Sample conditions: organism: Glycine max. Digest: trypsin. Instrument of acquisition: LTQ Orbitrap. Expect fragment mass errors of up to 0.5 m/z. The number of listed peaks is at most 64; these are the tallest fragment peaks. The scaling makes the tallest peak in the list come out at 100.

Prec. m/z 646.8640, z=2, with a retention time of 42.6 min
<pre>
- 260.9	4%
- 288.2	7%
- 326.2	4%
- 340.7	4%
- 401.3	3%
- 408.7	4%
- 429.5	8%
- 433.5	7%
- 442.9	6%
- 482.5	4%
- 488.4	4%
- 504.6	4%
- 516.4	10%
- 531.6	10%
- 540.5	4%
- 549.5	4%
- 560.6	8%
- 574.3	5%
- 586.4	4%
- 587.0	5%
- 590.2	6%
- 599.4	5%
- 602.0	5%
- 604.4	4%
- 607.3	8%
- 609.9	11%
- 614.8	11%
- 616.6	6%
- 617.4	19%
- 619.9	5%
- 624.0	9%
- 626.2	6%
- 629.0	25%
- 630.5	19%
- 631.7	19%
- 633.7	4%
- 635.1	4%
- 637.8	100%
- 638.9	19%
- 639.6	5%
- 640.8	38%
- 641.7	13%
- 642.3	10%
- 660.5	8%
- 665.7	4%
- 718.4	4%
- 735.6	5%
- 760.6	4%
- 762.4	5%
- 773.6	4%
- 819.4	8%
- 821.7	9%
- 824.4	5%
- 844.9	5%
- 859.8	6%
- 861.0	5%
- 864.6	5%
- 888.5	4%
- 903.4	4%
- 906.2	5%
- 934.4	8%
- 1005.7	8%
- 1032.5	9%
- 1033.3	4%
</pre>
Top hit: IFSTALEGSVLR
Match probability: 99%
Mass error: -0.1 ppm | Intensity explained: 30% | Bond coverage: 6 of 11 | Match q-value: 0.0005 | Neutral mass: 1291.713 Da | Order not fixed by the main ion series: I1-F2, S3-A5, S9-V10, L11-R12
Identified fragments:
637.8  prec-H2O²⁺
642.3  y6-H2O
531.6  y5
1032.5  y10
660.5  y6
1005.7  b10
819.4  b8
288.2  y2
762.4  b7
773.6  y7
888.5  b9-H2O